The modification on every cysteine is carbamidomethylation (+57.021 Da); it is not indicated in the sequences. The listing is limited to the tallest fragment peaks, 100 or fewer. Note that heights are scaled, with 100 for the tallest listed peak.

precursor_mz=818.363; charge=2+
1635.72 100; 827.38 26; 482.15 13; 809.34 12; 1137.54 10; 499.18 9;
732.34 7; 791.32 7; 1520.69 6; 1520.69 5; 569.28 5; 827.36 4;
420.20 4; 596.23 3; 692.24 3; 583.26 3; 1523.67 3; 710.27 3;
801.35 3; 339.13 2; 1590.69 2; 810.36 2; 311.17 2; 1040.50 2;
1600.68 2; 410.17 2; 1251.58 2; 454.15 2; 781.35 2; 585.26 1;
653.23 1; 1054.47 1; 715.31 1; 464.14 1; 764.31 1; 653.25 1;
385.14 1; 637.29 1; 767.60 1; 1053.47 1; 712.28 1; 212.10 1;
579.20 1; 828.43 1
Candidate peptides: {"N[+0.9840]GPDNPGGVPFYGMGR": "99%"}
PTMs: deamidation on N1; Elemental formula: C71H102N20O23S; Calculated monoisotopic mass: 1634.7147 Da; Bonds covered: 10 of 15; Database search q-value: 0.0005; Source protein: Peptidase M43 pregnancy-associated plasma-A domain-containing protein (Amuc_1119, B2UR60); Taxon: Akkermansia muciniphila; Measured neutral mass: 1634.711 Da; Stretches of unproven order: P3-D4, P10-F11, G13-R16
Annotation: int(NP) at 212.10, b4+ at 385.14, y4+ at 420.20, b5-NH3+ at 482.15, b5+ at 499.18, y11++ at 569.28, b6-NH3+ at 579.20, y5+ at 583.26, b6+ at 596.23, b7+ at 653.25, b8+ at 710.27, y14++ at 732.34, a9+ at 781.35, b9-H2O+ at 791.32, b9+ at 809.34, y7-NH3+ at 810.36, y7+ at 827.38, y10+ at 1040.50, b11+ at 1053.47, b11+ iso1 at 1054.47, y11+ at 1137.54, y12+ at 1251.58, y15+ at 1520.69, parent+ at 1635.72

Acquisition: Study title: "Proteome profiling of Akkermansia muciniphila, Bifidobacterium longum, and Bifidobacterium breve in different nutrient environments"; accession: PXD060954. The origin of the sample is Akkermansia muciniphila ATCC BAA-835. Enzymatic digestion was performed using trypsin. Data were collected on timsTOF Pro.